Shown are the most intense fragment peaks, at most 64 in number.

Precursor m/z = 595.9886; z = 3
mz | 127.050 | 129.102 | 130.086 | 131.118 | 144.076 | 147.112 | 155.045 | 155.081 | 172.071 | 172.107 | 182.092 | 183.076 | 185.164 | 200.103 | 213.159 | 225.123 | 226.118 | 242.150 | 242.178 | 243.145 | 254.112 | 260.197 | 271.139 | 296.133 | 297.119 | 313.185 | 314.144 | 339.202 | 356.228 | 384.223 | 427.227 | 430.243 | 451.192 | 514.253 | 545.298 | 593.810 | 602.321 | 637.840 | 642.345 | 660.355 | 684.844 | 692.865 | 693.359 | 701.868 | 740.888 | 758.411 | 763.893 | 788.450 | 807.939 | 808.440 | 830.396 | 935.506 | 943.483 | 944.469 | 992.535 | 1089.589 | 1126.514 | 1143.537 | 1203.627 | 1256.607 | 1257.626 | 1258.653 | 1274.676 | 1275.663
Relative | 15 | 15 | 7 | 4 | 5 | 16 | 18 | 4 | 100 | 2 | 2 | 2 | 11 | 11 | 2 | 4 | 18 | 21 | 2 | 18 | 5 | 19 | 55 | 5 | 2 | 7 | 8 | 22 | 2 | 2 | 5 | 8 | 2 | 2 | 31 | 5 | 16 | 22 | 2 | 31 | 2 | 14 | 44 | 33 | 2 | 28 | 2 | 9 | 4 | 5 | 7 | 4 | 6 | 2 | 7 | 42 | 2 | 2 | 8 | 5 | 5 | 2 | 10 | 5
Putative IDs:
- GNVIQANPGFKPSSEIK (almost certain)
Elemental formula: C79H128N22O25; Share of listed intensity explained: 84%; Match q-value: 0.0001; Order not shown by the fragments: G1-N2, G9-F10, P12-E15
Interpreted peaks: 129.102 [y1-H2O]; 130.086 [y1-NH3]; 144.076 [a2]; 147.112 [y1]; 155.045 [b2-NH3]; 155.081 [internal PG]; 172.071 [b2]; 172.107 [internal QA-CO]; 185.164 [internal VI-CO]; 200.103 [internal QA]; 213.159 [internal VI]; 242.150 [internal IQ]; 243.145 [a3]; 254.112 [b3-NH3]; 260.197 [y2]; 271.139 [b3]; 313.185 [internal IQA]; 314.144 [internal QAN]; 356.228 [a4]; 384.223 [b4]; 427.227 [internal IQAN]; 430.243 [internal PGFK]; 514.253 [internal PSSEI]; 545.298 [y10++]; 593.810 [y11-NH3++]; 602.321 [y11++]; 637.840 [y12++]; 642.345 [y6-H2O]; 660.355 [y6]; 692.865 [y13-H2O++]; 693.359 [y13-NH3++]; 701.868 [y13++]; 758.411 [y14++]; 788.450 [y7]; 807.939 [y15++]; 808.440 [y15++ isotope]; 992.535 [y9]; 1089.589 [y10]; 1203.627 [y11]; 1274.676 [y12]

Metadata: Enzyme used for proteolysis: trypsin.